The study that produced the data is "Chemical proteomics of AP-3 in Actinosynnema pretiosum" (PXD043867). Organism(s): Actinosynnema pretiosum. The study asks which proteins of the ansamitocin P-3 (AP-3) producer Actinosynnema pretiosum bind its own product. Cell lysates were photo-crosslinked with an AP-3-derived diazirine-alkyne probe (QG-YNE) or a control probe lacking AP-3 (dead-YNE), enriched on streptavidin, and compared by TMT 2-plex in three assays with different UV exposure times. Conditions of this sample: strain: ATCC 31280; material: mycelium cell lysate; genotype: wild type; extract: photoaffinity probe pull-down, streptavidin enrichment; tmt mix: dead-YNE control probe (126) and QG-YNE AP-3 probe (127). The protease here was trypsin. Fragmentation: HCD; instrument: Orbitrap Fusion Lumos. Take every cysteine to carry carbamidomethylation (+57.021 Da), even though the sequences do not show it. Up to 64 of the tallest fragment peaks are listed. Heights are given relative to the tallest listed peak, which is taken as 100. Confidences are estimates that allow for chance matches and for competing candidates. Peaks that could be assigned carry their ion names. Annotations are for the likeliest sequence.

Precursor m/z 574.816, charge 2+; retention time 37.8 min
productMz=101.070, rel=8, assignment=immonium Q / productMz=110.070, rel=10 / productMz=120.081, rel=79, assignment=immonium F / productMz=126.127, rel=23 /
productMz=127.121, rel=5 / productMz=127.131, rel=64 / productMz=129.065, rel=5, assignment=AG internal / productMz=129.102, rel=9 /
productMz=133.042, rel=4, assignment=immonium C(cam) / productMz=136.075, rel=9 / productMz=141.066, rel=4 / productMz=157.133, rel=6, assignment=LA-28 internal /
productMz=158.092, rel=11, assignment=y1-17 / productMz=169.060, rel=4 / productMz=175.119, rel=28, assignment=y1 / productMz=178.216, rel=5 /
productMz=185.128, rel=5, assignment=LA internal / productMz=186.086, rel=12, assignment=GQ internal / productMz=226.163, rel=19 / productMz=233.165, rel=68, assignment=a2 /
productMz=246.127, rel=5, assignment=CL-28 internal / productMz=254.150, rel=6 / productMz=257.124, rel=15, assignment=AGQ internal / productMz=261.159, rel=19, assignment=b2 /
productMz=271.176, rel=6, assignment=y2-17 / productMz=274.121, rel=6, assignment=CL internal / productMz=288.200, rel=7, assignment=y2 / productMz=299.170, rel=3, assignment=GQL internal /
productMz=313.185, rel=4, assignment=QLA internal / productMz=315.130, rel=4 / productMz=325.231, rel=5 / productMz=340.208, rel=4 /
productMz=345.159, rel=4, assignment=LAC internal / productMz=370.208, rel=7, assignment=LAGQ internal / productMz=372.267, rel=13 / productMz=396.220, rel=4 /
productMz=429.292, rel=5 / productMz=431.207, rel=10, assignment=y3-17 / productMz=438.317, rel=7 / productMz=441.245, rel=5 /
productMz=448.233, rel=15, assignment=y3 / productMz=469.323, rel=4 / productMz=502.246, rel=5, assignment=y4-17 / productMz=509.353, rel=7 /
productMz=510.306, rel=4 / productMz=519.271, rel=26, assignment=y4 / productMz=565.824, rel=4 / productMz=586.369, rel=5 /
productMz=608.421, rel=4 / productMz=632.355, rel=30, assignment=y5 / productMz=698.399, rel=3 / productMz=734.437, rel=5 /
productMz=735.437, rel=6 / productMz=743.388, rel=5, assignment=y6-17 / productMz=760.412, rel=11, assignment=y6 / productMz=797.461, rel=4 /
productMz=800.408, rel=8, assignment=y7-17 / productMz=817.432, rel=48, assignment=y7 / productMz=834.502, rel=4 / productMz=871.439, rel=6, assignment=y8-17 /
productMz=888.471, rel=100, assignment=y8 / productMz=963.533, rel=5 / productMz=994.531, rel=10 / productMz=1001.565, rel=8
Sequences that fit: {"FLAGQLACLR": 0.99}
Theoretical neutral mass: 1147.6172 Da | Intensity explained: 67% | Backbone bonds with an ion: 8 of 9 | From protein: Glutamine synthetase (KCV87_09625, A0AA45LDN8) | Organism: Actinosynnema pretiosum | Order taken from the database: F1-L2